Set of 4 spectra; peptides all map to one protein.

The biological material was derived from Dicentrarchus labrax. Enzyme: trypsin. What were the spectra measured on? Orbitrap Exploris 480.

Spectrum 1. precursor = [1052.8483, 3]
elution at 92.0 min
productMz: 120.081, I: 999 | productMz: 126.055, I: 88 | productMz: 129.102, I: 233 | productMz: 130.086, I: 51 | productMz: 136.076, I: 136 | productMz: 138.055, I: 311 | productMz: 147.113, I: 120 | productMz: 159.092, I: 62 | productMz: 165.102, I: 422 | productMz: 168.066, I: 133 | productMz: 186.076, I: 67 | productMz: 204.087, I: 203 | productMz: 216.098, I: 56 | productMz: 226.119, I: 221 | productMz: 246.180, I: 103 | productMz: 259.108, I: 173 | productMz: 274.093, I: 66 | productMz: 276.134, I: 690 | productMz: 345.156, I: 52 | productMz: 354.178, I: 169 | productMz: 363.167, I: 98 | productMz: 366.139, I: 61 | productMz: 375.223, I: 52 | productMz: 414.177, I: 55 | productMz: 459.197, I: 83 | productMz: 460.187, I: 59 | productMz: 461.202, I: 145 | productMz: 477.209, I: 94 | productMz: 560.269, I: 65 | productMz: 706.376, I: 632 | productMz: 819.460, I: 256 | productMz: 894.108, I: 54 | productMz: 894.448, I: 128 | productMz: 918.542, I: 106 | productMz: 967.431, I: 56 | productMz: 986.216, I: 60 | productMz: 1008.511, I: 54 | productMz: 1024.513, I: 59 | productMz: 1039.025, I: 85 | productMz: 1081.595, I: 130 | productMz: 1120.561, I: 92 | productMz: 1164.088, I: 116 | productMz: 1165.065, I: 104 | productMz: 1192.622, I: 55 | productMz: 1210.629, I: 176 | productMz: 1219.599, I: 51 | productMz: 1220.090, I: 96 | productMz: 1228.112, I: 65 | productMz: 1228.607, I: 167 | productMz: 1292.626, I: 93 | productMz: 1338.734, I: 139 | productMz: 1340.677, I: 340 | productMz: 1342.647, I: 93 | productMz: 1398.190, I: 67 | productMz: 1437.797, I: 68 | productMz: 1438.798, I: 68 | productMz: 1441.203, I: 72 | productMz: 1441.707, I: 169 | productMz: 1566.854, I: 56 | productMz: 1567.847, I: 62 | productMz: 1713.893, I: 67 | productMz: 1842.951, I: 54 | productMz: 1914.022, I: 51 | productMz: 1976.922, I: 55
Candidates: {"FQSNPQQSYYAEFEVKEYVLPSFEVK": "99%"}
Interpreted peaks:
productMz: 120.081, I: 999, ann: imm F | productMz: 126.055, I: 88, ann: ? | productMz: 129.102, I: 233, ann: y1-H2O+ | productMz: 130.086, I: 51, ann: y1-NH3+ | productMz: 136.076, I: 136, ann: imm Y | productMz: 138.055, I: 311, ann: ? | productMz: 147.113, I: 120, ann: y1+ | productMz: 159.092, I: 62, ann: ? | productMz: 165.102, I: 422, ann: ? | productMz: 168.066, I: 133, ann: ? | productMz: 186.076, I: 67, ann: ? | productMz: 204.087, I: 203, ann: ? | productMz: 216.098, I: 56, ann: internal-QS | productMz: 226.119, I: 221, ann: internal-PQ | productMz: 246.180, I: 103, ann: y2+ | productMz: 259.108, I: 173, ann: b2-NH3+ | productMz: 274.093, I: 66, ann: ? | productMz: 276.134, I: 690, ann: b2+ | productMz: 345.156, I: 52, ann: b3-H2O+ | productMz: 354.178, I: 169, ann: internal-PQQ | productMz: 363.167, I: 98, ann: b3+ | productMz: 366.139, I: 61, ann: ? | productMz: 375.223, I: 52, ann: y3+ | productMz: 414.177, I: 55, ann: ? | productMz: 459.197, I: 83, ann: b4-H2O+ | productMz: 460.187, I: 59, ann: b4-NH3+ | productMz: 461.202, I: 145, ann: internal-PSFE | productMz: 477.209, I: 94, ann: b4+ | productMz: 560.269, I: 65, ann: internal-PSFEV | productMz: 706.376, I: 632, ann: y6+ | productMz: 819.460, I: 256, ann: y7+ | productMz: 894.108, I: 54, ann: ? | productMz: 894.448, I: 128, ann: ? | productMz: 918.542, I: 106, ann: y8+ | productMz: 967.431, I: 56, ann: ? | productMz: 986.216, I: 60, ann: ? | productMz: 1008.511, I: 54, ann: ? | productMz: 1024.513, I: 59, ann: ? | productMz: 1039.025, I: 85, ann: y17++ | productMz: 1081.595, I: 130, ann: y9+ | productMz: 1120.561, I: 92, ann: y18++ | productMz: 1164.088, I: 116, ann: y19++ | productMz: 1165.065, I: 104, ann: ? | productMz: 1192.622, I: 55, ann: y10-H2O+ | productMz: 1210.629, I: 176, ann: y10+ | productMz: 1219.599, I: 51, ann: y20-NH3++ | productMz: 1220.090, I: 96, ann: y20-NH3++ M+1 | productMz: 1228.112, I: 65, ann: y20++ | productMz: 1228.607, I: 167, ann: y20++ M+1 | productMz: 1292.626, I: 93, ann: ? | productMz: 1338.734, I: 139, ann: y11+ | productMz: 1340.677, I: 340, ann: y22++ | productMz: 1342.647, I: 93, ann: ? | productMz: 1398.190, I: 67, ann: ? | productMz: 1437.797, I: 68, ann: y12+ | productMz: 1438.798, I: 68, ann: y12+ M+1 | productMz: 1441.203, I: 72, ann: y24++ | productMz: 1441.707, I: 169, ann: y24++ M+1 | productMz: 1566.854, I: 56, ann: y13+ | productMz: 1567.847, I: 62, ann: y13+ M+1 | productMz: 1713.893, I: 67, ann: y14+ | productMz: 1842.951, I: 54, ann: y15+ | productMz: 1914.022, I: 51, ann: y16+ | productMz: 1976.922, I: 55, ann: ?

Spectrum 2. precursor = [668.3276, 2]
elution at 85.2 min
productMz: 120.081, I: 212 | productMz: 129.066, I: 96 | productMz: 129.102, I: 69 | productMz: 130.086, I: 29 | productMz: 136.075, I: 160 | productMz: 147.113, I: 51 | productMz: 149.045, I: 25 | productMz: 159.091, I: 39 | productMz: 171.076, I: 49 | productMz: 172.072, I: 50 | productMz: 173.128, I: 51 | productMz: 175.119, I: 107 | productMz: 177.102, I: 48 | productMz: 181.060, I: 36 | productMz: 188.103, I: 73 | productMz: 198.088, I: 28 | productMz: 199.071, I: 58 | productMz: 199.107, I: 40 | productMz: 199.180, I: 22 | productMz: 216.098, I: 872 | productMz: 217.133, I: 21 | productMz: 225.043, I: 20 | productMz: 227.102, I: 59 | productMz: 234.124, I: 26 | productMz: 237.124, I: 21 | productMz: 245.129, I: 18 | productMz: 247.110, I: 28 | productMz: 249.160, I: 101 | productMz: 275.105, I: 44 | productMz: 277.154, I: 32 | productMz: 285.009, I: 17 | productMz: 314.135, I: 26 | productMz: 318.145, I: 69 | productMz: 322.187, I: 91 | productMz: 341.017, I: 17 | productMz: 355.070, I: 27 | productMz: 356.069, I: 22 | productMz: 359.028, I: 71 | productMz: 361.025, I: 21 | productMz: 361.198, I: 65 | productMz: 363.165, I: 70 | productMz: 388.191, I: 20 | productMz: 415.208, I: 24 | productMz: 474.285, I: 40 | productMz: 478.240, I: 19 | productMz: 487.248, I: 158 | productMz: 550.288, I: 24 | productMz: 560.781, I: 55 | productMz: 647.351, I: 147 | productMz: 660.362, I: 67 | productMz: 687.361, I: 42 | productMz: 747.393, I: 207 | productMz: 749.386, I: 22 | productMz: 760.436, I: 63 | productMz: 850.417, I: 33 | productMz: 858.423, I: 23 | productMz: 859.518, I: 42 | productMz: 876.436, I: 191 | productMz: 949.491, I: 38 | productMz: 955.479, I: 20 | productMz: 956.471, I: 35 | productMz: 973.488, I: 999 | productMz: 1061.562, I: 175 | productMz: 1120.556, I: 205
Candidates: {"TNFPESWLWR": "99%"}
Interpreted peaks:
productMz: 120.081, I: 212, ann: imm F | productMz: 129.066, I: 96, ann: ? | productMz: 129.102, I: 69, ann: ? | productMz: 130.086, I: 29, ann: ? | productMz: 136.075, I: 160, ann: ? | productMz: 147.113, I: 51, ann: ? | productMz: 149.045, I: 25, ann: ? | productMz: 159.091, I: 39, ann: imm W | productMz: 171.076, I: 49, ann: ? | productMz: 172.072, I: 50, ann: ? | productMz: 173.128, I: 51, ann: ? | productMz: 175.119, I: 107, ann: y1+ | productMz: 177.102, I: 48, ann: ? | productMz: 181.060, I: 36, ann: ? | productMz: 188.103, I: 73, ann: a2+ | productMz: 198.088, I: 28, ann: b2-H2O+ | productMz: 199.071, I: 58, ann: b2-NH3+ | productMz: 199.107, I: 40, ann: internal-PE-CO | productMz: 199.180, I: 22, ann: ? | productMz: 216.098, I: 872, ann: b2+ | productMz: 217.133, I: 21, ann: internal-FP-CO | productMz: 225.043, I: 20, ann: ? | productMz: 227.102, I: 59, ann: internal-PE | productMz: 234.124, I: 26, ann: ? | productMz: 237.124, I: 21, ann: ? | productMz: 245.129, I: 18, ann: internal-FP | productMz: 247.110, I: 28, ann: ? | productMz: 249.160, I: 101, ann: ? | productMz: 275.105, I: 44, ann: ? | productMz: 277.154, I: 32, ann: ? | productMz: 285.009, I: 17, ann: ? | productMz: 314.135, I: 26, ann: internal-PES | productMz: 318.145, I: 69, ann: ? | productMz: 322.187, I: 91, ann: ? | productMz: 341.017, I: 17, ann: ? | productMz: 355.070, I: 27, ann: ? | productMz: 356.069, I: 22, ann: ? | productMz: 359.028, I: 71, ann: ? | productMz: 361.025, I: 21, ann: ? | productMz: 361.198, I: 65, ann: y2+ | productMz: 363.165, I: 70, ann: b3+ | productMz: 388.191, I: 20, ann: ? | productMz: 415.208, I: 24, ann: ? | productMz: 474.285, I: 40, ann: y3+ | productMz: 478.240, I: 19, ann: y7-H2O++ | productMz: 487.248, I: 158, ann: y7++ | productMz: 550.288, I: 24, ann: ? | productMz: 560.781, I: 55, ann: y8++ | productMz: 647.351, I: 147, ann: ? | productMz: 660.362, I: 67, ann: y4+ | productMz: 687.361, I: 42, ann: ? | productMz: 747.393, I: 207, ann: y5+ | productMz: 749.386, I: 22, ann: ? | productMz: 760.436, I: 63, ann: ? | productMz: 850.417, I: 33, ann: ? | productMz: 858.423, I: 23, ann: y6-H2O+ | productMz: 859.518, I: 42, ann: ? | productMz: 876.436, I: 191, ann: y6+ | productMz: 949.491, I: 38, ann: ? | productMz: 955.479, I: 20, ann: y7-H2O+ | productMz: 956.471, I: 35, ann: y7-NH3+ | productMz: 973.488, I: 999, ann: y7+ | productMz: 1061.562, I: 175, ann: ? | productMz: 1120.556, I: 205, ann: y8+

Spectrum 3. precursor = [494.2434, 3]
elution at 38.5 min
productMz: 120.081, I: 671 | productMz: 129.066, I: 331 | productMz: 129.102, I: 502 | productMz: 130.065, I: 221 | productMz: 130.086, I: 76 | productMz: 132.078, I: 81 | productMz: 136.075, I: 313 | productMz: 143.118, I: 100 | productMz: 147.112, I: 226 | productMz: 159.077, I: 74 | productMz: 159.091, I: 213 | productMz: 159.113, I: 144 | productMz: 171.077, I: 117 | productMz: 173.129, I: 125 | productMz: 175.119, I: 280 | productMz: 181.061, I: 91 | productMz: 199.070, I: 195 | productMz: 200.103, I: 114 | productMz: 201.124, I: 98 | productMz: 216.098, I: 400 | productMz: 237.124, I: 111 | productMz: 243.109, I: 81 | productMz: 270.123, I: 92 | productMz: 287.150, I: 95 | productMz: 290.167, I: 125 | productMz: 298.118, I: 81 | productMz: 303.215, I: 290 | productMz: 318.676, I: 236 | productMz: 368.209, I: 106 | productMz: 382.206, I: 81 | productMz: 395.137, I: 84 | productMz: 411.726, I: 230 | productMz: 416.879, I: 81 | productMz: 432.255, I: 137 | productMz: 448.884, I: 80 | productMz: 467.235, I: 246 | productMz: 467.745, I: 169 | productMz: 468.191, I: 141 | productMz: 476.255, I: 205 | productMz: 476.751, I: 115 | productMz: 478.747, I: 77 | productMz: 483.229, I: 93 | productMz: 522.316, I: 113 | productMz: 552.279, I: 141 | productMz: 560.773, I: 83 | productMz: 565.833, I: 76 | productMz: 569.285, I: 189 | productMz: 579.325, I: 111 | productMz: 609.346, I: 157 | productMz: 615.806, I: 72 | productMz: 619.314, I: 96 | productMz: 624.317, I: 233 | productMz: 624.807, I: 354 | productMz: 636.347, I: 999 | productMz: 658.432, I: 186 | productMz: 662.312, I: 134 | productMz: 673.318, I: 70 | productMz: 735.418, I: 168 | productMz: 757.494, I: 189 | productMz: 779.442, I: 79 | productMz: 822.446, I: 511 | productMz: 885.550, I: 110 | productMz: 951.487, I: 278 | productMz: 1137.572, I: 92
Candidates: {"TNQWESVGFEKR": "99%"}
Interpreted peaks:
productMz: 120.081, I: 671, ann: imm F | productMz: 129.066, I: 331, ann: ? | productMz: 129.102, I: 502, ann: ? | productMz: 130.065, I: 221, ann: ? | productMz: 130.086, I: 76, ann: ? | productMz: 132.078, I: 81, ann: ? | productMz: 136.075, I: 313, ann: ? | productMz: 143.118, I: 100, ann: ? | productMz: 147.112, I: 226, ann: ? | productMz: 159.077, I: 74, ann: ? | productMz: 159.091, I: 213, ann: imm W | productMz: 159.113, I: 144, ann: ? | productMz: 171.077, I: 117, ann: ? | productMz: 173.129, I: 125, ann: ? | productMz: 175.119, I: 280, ann: y1+ | productMz: 181.061, I: 91, ann: ? | productMz: 199.070, I: 195, ann: b2-NH3+ | productMz: 200.103, I: 114, ann: ? | productMz: 201.124, I: 98, ann: ? | productMz: 216.098, I: 400, ann: b2+ | productMz: 237.124, I: 111, ann: ? | productMz: 243.109, I: 81, ann: internal-NQ | productMz: 270.123, I: 92, ann: ? | productMz: 287.150, I: 95, ann: ? | productMz: 290.167, I: 125, ann: y4++ | productMz: 298.118, I: 81, ann: ? | productMz: 303.215, I: 290, ann: y2+ | productMz: 318.676, I: 236, ann: y5++ | productMz: 368.209, I: 106, ann: y6++ | productMz: 382.206, I: 81, ann: ? | productMz: 395.137, I: 84, ann: ? | productMz: 411.726, I: 230, ann: y7++ | productMz: 416.879, I: 81, ann: ? | productMz: 432.255, I: 137, ann: y3+ | productMz: 448.884, I: 80, ann: ? | productMz: 467.235, I: 246, ann: y8-H2O++ | productMz: 467.745, I: 169, ann: ? | productMz: 468.191, I: 141, ann: ? | productMz: 476.255, I: 205, ann: y8++ | productMz: 476.751, I: 115, ann: ? | productMz: 478.747, I: 77, ann: ? | productMz: 483.229, I: 93, ann: ? | productMz: 522.316, I: 113, ann: ? | productMz: 552.279, I: 141, ann: ? | productMz: 560.773, I: 83, ann: y9-NH3++ | productMz: 565.833, I: 76, ann: ? | productMz: 569.285, I: 189, ann: y9++ | productMz: 579.325, I: 111, ann: y4+ | productMz: 609.346, I: 157, ann: ? | productMz: 615.806, I: 72, ann: ? | productMz: 619.314, I: 96, ann: y5-NH3+ | productMz: 624.317, I: 233, ann: y10-H2O++ | productMz: 624.807, I: 354, ann: y10-NH3++ | productMz: 636.347, I: 999, ann: y5+ | productMz: 658.432, I: 186, ann: ? | productMz: 662.312, I: 134, ann: ? | productMz: 673.318, I: 70, ann: ? | productMz: 735.418, I: 168, ann: y6+ | productMz: 757.494, I: 189, ann: ? | productMz: 779.442, I: 79, ann: ? | productMz: 822.446, I: 511, ann: y7+ | productMz: 885.550, I: 110, ann: ? | productMz: 951.487, I: 278, ann: y8+ | productMz: 1137.572, I: 92, ann: y9+

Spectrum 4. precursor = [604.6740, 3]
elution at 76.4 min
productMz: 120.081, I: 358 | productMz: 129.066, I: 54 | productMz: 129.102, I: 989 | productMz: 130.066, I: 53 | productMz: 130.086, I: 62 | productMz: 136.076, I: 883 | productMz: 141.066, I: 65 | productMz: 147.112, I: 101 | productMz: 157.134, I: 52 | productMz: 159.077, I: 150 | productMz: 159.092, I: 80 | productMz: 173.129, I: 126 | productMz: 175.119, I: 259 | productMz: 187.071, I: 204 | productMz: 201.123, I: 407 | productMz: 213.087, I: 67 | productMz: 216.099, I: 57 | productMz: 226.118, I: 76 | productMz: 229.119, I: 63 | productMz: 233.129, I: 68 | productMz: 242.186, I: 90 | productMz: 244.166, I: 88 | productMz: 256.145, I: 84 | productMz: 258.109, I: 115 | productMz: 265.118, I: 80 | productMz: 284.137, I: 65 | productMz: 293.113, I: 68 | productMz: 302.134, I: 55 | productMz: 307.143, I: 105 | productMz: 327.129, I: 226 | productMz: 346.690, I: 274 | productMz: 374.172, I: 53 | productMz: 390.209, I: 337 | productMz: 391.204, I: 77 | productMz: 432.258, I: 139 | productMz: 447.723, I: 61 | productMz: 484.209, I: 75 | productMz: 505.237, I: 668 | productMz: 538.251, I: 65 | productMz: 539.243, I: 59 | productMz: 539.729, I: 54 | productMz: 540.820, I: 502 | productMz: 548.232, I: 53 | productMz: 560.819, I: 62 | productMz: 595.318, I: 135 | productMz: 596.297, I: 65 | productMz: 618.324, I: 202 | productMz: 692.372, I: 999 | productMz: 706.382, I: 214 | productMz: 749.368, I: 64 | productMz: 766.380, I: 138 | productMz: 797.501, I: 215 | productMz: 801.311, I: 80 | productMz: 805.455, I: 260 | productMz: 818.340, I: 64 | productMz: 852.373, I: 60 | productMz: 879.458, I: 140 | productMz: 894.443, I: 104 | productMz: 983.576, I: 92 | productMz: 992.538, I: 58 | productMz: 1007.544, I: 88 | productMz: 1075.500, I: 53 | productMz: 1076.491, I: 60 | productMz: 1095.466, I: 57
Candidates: {"KDFFIDLKLPYSAVR": "99%"}
Interpreted peaks:
productMz: 120.081, I: 358, ann: imm F | productMz: 129.066, I: 54, ann: ? | productMz: 129.102, I: 989, ann: ? | productMz: 130.066, I: 53, ann: ? | productMz: 130.086, I: 62, ann: ? | productMz: 136.076, I: 883, ann: imm Y | productMz: 141.066, I: 65, ann: ? | productMz: 147.112, I: 101, ann: ? | productMz: 157.134, I: 52, ann: ? | productMz: 159.077, I: 150, ann: ? | productMz: 159.092, I: 80, ann: ? | productMz: 173.129, I: 126, ann: ? | productMz: 175.119, I: 259, ann: y1+ | productMz: 187.071, I: 204, ann: ? | productMz: 201.123, I: 407, ann: ? | productMz: 213.087, I: 67, ann: ? | productMz: 216.099, I: 57, ann: ? | productMz: 226.118, I: 76, ann: b2-H2O+ | productMz: 229.119, I: 63, ann: ? | productMz: 233.129, I: 68, ann: ? | productMz: 242.186, I: 90, ann: ? | productMz: 244.166, I: 88, ann: ? | productMz: 256.145, I: 84, ann: ? | productMz: 258.109, I: 115, ann: ? | productMz: 265.118, I: 80, ann: ? | productMz: 284.137, I: 65, ann: ? | productMz: 293.113, I: 68, ann: ? | productMz: 302.134, I: 55, ann: ? | productMz: 307.143, I: 105, ann: ? | productMz: 327.129, I: 226, ann: ? | productMz: 346.690, I: 274, ann: y6++ | productMz: 374.172, I: 53, ann: b3-NH3+ | productMz: 390.209, I: 337, ann: ? | productMz: 391.204, I: 77, ann: ? | productMz: 432.258, I: 139, ann: y4+ | productMz: 447.723, I: 61, ann: ? | productMz: 484.209, I: 75, ann: ? | productMz: 505.237, I: 668, ann: ? | productMz: 538.251, I: 65, ann: ? | productMz: 539.243, I: 59, ann: ? | productMz: 539.729, I: 54, ann: ? | productMz: 540.820, I: 502, ann: ? | productMz: 548.232, I: 53, ann: ? | productMz: 560.819, I: 62, ann: b9++ | productMz: 595.318, I: 135, ann: y5+ | productMz: 596.297, I: 65, ann: ? | productMz: 618.324, I: 202, ann: ? | productMz: 692.372, I: 999, ann: y6+ | productMz: 706.382, I: 214, ann: ? | productMz: 749.368, I: 64, ann: ? | productMz: 766.380, I: 138, ann: b6+ | productMz: 797.501, I: 215, ann: ? | productMz: 801.311, I: 80, ann: ? | productMz: 805.455, I: 260, ann: y7+ | productMz: 818.340, I: 64, ann: ? | productMz: 852.373, I: 60, ann: ? | productMz: 879.458, I: 140, ann: b7+ | productMz: 894.443, I: 104, ann: ? | productMz: 983.576, I: 92, ann: ? | productMz: 992.538, I: 58, ann: ? | productMz: 1007.544, I: 88, ann: b8+ | productMz: 1075.500, I: 53, ann: ? | productMz: 1076.491, I: 60, ann: ? | productMz: 1095.466, I: 57, ann: ?

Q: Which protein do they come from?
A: Complement component c3-1 (C3, F8R8R0).